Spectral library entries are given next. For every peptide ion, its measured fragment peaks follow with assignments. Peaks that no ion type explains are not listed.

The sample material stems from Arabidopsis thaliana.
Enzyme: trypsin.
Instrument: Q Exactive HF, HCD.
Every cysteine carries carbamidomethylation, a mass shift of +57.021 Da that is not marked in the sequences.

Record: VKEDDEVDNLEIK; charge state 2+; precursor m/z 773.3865
- 102.056|6 (immonium E)
- 129.102|100 (y1-H2O)
- 130.087|7 (y1-NH3)
- 147.113|31 (y1)
- 228.169|19 (b2)
- 260.196|28 (y2)
- 357.213|7 (b3)
- 389.239|5 (y3)
- 616.365|6 (y5)
- 731.398|6 (y6)
- 830.458|5 (y7)
- 1189.556|11 (y10)
- 1318.601|27 (y11)
P(correct): 99%

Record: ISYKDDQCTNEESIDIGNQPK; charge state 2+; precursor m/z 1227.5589
- 129.102|33 (y1-H2O)
- 136.076|14 (immonium Y)
- 201.124|3 (b2)
- 226.155|7 (y2-H2O)
- 243.110|4 (internal NQ)
- 244.165|72 (y2)
- 292.166|20 (internal YK)
- 346.176|8 (b3-H2O)
- 354.212|7 (y3-H2O)
- 355.199|11 (y3-NH3)
- 372.223|13 (y3)
- 486.265|5 (y4)
- 522.219|3 (internal YKDD)
- 543.290|84 (y5)
- 607.308|31 (b5)
- 656.371|100 (y6)
- 722.336|39 (b6)
- 771.398|52 (y7)
- 850.395|17 (b7)
- 884.477|12 (y8)
- 971.514|23 (y9)
- 1010.418|16 (b8)
- 1045.968|7 (y18++)
- 1100.556|16 (y10)
- 1105.969|5 (b19++)
- 1111.471|13 (b9)
- 1127.495|15 (y19++)
- 1162.494|4 (y20-NH3++)
- 1171.003|7 (y20++)
- 1218.554|23 (precursor-H2O++)
- 1219.053|48 (precursor-NH3++)
- 1229.591|13 (y11)
- 1343.644|14 (y12)
- 1354.552|6 (b11)
- 1444.677|13 (y13)
- 1483.594|14 (b12)
- 1604.716|14 (y14)
- 1683.695|6 (b14)
- 1732.779|13 (y15)
- 1798.756|24 (b15)
- 1847.831|8 (y16)
- 1962.821|16 (y17)
- 2082.880|4 (b18)
P(correct): 99%

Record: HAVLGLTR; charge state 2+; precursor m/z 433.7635
- 110.072|100 (immonium H)
- 175.119|14 (y1)
- 181.109|19 (a2)
- 209.104|30 (b2)
- 290.162|9 (b3-H2O)
- 308.171|5 (b3)
- 424.756|5 (precursor-H2O++)
- 446.271|11 (y4)
- 559.357|14 (y5)
- 658.426|31 (y6)
- 729.461|33 (y7)
P(correct): 98%